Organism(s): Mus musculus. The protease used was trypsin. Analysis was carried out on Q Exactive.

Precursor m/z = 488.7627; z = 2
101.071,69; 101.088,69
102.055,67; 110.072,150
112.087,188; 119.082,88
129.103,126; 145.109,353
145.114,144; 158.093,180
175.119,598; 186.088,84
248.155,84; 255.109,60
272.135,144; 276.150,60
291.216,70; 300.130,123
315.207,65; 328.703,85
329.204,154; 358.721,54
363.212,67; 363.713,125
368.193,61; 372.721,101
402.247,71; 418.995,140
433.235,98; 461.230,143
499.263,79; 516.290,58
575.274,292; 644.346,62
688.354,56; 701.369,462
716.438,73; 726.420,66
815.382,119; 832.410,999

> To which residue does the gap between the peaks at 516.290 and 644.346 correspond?
The observed gap, 128.056, agrees with the residue mass of glutamine (Q), 128.059.

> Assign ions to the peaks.
175.119 -> y1, 402.247 -> y3, 516.290 -> y4, 644.346 -> y5, 701.369 -> y6, 276.150 -> b1, 461.230 -> b3, 575.274 -> b4, 688.354 -> b5, 158.093 -> y1-NH3, 272.135 -> y2-NH3, 499.263 -> y4-NH3, 248.155 -> a1, 433.235 -> a3, 300.130 -> int(GQN), 101.071 -> Q immonium, 112.087 -> R-NH3 immonium, 145.109 -> whole tag

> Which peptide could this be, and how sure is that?
(itraq4)-MGQNLNR
How sure: 90%

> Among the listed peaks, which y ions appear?
y1, y3, y4, y5 and y6.

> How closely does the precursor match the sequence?
Compared with the calculated m/z (488.7594), the error amounts to +6.8 ppm.

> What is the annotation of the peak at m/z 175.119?
At m/z 175.119 the ion is y1, which denotes the last residue (R), charge 1+.